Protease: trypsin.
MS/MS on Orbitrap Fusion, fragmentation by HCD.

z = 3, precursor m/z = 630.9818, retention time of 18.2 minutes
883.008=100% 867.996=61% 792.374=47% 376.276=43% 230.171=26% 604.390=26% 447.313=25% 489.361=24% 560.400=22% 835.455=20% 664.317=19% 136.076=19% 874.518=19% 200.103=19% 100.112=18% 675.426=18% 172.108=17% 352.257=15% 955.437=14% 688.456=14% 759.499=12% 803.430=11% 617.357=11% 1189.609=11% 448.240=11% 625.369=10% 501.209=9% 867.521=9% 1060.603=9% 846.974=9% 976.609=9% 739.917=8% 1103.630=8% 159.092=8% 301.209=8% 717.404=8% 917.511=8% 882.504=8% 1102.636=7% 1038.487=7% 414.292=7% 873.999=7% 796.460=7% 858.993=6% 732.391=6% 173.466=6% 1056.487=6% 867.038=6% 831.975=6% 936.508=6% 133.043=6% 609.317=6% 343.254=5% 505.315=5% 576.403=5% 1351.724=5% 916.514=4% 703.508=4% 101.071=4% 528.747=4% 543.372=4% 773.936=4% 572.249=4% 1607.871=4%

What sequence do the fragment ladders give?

For the precursor at m/z 630.9818 in charge state 3+, the neutral mass is 1889.924 Da.

We read the y series from the C-terminus, starting from water plus a proton (19.018):
y1 376.276: +357.258 = K(+229.16)
y2 489.361: +113.085 = L/I
y3 604.390: +115.029 = D
y4 675.426: +71.036 = A
y5 835.455: +160.029 = C(+57.02)
y6 936.508: +101.053 = T
MH+ exceeds the last y ion by 954.42, corresponding to a gap, not read here

b series, N-terminal end first, starting from the mass of a proton (1.007):
b 448.240: +447.233 = maybe A + M(+15.99), or M + S, after taking off the terminal +229.16; order not shown
b 664.317: +216.077 = maybe D + T, or E + S; order not shown
b 792.374: +128.057 = Q
b 955.437: +163.063 = Y
b 1056.487: +101.050 = T

Putting the steps together: {447.233}{216.077}QYTC[+57.0215]ADLK[+229.1629]. This is not a full sequence. I and L are not distinguished.

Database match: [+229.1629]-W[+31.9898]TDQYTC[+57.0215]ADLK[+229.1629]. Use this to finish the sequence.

[+229.1629]-W[+31.9898] accounts for the 447.233 gap (calc. 447.232).
TD accounts for the 216.077 gap (calc. 216.075).
The peptide's calculated mass is 1889.924 Da.

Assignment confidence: 0.90
Fragment ions:
mz,ion
101.071,imm. Q
133.043,imm. C(cam)
136.076,imm. Y
159.092,imm. W
230.171,intact tag
376.276,y1
448.240,b1
489.361,y2
604.390,y3
664.317,b3
675.426,y4
792.374,b4
835.455,y5
936.508,y6
955.437,b5
1056.487,b6